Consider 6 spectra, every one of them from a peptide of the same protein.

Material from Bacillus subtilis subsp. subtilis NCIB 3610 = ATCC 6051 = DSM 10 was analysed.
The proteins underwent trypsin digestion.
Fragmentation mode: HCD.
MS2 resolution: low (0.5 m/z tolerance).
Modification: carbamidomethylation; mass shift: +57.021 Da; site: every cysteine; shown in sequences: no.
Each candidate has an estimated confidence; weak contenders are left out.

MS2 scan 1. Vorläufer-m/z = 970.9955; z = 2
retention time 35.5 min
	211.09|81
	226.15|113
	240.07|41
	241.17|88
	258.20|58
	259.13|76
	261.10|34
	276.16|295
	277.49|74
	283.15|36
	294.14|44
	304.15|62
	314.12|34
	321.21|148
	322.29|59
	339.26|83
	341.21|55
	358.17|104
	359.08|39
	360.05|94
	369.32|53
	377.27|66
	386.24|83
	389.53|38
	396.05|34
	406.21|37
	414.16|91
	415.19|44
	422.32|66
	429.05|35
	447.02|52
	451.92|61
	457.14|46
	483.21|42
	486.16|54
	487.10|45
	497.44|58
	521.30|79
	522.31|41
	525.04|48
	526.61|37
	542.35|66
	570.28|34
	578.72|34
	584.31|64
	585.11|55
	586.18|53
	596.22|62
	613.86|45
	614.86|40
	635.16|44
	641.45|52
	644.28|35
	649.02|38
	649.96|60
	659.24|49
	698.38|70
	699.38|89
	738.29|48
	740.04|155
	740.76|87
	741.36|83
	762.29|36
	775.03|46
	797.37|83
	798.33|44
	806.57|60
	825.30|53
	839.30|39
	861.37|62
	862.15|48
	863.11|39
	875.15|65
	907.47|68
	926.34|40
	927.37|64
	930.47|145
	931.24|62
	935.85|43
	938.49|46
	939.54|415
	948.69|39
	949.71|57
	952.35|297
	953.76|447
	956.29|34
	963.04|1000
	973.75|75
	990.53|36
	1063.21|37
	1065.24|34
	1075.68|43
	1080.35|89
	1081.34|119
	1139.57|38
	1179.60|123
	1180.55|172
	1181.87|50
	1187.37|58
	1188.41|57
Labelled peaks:
276.16,y2
377.27,y3
952.35,y8
1080.35,y9
1179.60,y10
226.15,b2
339.26,b3
762.29,b6
861.37,b7
258.20,y2-18
259.13,y2-17
360.05,y3-17
321.21,b3-18
Peptide call: KPLM(+15.99)YIVQPDYAETTR, probability 99%

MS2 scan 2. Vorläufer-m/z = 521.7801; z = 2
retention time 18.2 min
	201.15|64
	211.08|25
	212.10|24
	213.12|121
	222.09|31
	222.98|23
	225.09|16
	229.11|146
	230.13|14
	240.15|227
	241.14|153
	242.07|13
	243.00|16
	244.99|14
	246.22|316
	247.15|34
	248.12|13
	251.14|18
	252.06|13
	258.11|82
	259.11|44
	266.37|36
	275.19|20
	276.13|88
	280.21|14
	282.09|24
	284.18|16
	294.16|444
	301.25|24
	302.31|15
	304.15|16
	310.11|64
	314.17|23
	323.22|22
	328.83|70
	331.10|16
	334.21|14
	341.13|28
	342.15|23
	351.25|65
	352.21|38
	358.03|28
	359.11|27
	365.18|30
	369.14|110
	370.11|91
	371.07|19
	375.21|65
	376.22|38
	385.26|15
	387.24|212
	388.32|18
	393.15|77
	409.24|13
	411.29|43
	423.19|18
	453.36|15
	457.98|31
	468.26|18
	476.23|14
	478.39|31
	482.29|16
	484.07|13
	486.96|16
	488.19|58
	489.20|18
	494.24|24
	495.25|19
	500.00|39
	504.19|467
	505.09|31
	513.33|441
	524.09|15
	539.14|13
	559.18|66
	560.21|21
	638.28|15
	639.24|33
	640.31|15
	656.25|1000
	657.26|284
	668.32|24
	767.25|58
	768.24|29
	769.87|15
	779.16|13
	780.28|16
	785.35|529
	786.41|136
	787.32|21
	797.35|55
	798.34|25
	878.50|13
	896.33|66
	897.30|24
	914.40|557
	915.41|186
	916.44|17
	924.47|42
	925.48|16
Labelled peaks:
246.22,y2
375.21,y3
488.19,y4
559.18,y5
656.25,y6
785.35,y7
914.40,y8
258.11,b2
387.24,b3
668.32,b6
797.35,b7
229.11,y2-17
896.33,y8-18
240.15,b2-18
369.14,b3-18
388.32,b3 isotope
489.20,y4 isotope
560.21,y5 isotope
657.26,y6 isotope
786.41,y7 isotope
798.34,b7 isotope
915.41,y8 isotope
Peptide call: KEEPALEAR, probability 99%

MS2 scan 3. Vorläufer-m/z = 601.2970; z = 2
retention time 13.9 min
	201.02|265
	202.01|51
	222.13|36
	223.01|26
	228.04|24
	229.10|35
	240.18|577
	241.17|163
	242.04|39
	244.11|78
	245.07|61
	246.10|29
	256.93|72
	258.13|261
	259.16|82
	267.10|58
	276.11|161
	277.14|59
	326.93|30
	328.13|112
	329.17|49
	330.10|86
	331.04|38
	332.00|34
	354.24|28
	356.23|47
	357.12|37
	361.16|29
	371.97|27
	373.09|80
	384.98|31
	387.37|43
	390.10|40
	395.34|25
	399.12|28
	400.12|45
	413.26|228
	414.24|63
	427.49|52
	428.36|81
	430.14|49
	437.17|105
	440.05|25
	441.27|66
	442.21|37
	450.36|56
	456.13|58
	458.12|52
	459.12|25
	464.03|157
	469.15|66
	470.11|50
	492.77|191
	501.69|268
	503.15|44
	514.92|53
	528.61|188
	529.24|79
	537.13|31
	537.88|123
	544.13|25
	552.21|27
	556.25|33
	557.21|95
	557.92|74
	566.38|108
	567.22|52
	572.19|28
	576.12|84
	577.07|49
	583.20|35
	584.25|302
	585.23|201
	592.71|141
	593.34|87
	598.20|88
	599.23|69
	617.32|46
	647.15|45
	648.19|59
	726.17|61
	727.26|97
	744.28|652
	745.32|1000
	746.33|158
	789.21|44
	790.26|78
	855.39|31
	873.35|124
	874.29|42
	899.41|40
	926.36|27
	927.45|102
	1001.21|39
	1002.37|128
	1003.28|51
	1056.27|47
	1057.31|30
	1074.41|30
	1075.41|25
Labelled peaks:
276.11,y2
413.26,y3
576.12,y4
744.28,y6
201.02,b2
330.10,b3
458.12,b4
789.21,b7
926.36,b8
258.13,y2-18
727.26,y6-17
855.39,y7-17
441.27,b4-17
537.13,b5-18
430.14,a4
414.24,y3 isotope
Peptide call: AEEKPAYHEK, probability 95%

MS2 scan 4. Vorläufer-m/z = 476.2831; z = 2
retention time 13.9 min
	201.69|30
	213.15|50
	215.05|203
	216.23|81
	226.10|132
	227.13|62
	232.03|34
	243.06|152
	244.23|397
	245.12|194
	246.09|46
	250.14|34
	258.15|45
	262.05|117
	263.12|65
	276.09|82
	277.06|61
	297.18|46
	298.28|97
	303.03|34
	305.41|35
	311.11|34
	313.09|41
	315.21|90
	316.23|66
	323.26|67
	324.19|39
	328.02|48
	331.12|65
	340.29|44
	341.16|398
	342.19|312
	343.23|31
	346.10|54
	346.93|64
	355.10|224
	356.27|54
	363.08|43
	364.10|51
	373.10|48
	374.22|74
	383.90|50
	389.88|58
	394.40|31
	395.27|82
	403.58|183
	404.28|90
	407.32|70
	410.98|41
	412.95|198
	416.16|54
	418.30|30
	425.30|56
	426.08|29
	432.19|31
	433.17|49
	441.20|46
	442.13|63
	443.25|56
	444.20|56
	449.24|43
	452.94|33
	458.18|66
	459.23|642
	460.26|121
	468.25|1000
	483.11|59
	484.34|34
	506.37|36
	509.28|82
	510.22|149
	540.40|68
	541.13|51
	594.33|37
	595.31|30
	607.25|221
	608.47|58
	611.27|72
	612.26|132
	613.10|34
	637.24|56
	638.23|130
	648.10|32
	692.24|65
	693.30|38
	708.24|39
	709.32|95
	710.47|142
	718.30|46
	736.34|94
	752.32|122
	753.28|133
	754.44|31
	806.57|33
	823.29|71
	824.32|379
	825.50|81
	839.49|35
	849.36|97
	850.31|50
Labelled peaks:
244.23,y2
341.16,y3
509.28,y5
752.32,y7
315.21,b3
540.40,b5
611.27,b6
226.10,y2-18
395.27,y4-17
425.30,b4-18
594.33,b6-17
468.25,precursor-17(2+)
Peptide call: KADKPAPPK, probability 90%

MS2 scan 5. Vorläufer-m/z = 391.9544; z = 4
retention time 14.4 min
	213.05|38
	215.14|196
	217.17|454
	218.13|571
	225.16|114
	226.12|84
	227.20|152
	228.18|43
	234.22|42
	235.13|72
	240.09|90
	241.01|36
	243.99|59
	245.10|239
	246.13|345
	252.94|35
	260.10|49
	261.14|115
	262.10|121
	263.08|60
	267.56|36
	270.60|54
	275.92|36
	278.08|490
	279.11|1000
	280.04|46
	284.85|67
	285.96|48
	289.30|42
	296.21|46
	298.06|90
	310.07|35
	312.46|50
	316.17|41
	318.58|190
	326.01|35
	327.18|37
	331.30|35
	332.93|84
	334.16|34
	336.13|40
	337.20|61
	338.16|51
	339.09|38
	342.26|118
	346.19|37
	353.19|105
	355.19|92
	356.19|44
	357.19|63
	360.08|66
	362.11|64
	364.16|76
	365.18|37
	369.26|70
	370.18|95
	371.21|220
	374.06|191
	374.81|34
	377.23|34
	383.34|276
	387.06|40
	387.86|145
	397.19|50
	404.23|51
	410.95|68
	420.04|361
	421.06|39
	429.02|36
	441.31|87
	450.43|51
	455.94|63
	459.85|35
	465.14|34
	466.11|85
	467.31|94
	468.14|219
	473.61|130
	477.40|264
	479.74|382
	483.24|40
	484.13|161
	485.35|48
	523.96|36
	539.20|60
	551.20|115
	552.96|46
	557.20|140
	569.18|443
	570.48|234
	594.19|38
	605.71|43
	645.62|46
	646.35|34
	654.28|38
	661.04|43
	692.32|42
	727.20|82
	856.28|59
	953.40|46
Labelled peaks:
262.10,y2
332.93,y3
557.20,y5
279.11,y5(2+)
727.20,y7
856.28,y8
953.40,y9
477.40,y9(2+)
318.58,y9(3+)
479.74,y13(3+)
483.24,b4
245.10,y2-17
327.18,a3
355.19,b3 or b6(2+)
420.04,y4 or b7(2+)
Peptide call: KPEKEPEAVHSADK, probability 99%

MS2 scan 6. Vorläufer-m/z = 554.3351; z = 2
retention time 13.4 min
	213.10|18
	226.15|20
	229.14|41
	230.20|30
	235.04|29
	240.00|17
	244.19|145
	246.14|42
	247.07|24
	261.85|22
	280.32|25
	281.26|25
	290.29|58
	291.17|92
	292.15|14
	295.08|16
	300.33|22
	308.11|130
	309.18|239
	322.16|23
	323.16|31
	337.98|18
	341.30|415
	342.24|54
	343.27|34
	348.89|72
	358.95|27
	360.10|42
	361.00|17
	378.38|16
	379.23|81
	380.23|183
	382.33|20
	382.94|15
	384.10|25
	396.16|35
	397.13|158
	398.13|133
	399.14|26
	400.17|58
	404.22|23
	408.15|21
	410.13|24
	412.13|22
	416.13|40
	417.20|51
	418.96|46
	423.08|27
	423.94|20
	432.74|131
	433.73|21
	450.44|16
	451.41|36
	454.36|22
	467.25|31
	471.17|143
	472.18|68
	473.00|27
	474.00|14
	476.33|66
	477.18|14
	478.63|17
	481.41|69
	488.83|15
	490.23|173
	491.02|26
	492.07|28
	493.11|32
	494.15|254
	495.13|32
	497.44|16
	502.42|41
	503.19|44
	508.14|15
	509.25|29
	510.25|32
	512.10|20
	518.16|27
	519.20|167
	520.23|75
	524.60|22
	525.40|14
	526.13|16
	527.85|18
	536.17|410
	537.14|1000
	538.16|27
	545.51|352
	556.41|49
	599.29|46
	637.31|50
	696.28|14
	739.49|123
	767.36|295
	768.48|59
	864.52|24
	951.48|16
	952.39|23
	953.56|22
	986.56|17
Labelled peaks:
244.19,y2
341.30,y3
509.25,y5
637.31,y6
471.17,b4
599.29,b5
767.36,b7
864.52,b8
432.74,b8(2+)
226.15,y2-18
323.16,y3-18
454.36,b4-17
739.49,a7
545.51,precursor-18(2+)
768.48,b7 isotope
Peptide call: RKADKPAPPK, probability 98%

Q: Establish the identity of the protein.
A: Spore coat protein O (cotO, O31622).

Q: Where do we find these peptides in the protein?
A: KPLMYIVQPDYAETTR (13-28), RKADKPAPPK (38-47), KADKPAPPK (39-47), AEEKPAYHEK (48-57), KEEPALEAR (119-127), KPEKEPEAVHSADK (128-141).

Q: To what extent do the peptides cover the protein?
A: Coverage: 59 of 227 residues, 26%.